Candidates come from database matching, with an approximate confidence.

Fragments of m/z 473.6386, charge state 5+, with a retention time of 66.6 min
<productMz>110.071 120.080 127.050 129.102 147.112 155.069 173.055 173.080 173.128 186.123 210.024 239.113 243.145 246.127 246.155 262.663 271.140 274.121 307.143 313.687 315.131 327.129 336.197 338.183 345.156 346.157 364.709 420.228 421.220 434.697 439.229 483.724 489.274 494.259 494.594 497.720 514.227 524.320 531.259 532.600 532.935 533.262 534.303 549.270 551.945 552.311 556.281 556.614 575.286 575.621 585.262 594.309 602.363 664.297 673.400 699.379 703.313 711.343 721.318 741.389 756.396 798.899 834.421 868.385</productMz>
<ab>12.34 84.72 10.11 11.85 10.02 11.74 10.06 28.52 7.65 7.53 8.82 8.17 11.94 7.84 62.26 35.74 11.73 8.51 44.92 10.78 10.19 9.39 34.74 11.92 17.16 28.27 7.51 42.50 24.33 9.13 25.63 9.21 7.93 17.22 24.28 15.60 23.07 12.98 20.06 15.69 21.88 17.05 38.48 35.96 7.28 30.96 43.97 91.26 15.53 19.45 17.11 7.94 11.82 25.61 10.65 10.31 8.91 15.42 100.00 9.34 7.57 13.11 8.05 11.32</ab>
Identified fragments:
- 246.155: y2
- 489.274: y4
- 602.363: y5
- 673.400: y6
- 494.259: y13^3
- 532.600: y14^3
- 556.281: y15^3
- 271.140: b2
- 514.227: b4
- 585.262: b5
- 243.145: a2
- 110.071: H immonium
- 494.594: y13^3 isotope
- 532.935: y14^3 isotope
Possible identities:
- (+57.02)-NVQDAIADAEQRGEHALKDAR | 70%

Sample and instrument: The sample was sourced from Mus musculus. The protein sample was treated with trypsin for digestion. Which instrument and fragmentation? Orbitrap Eclipse and HCD.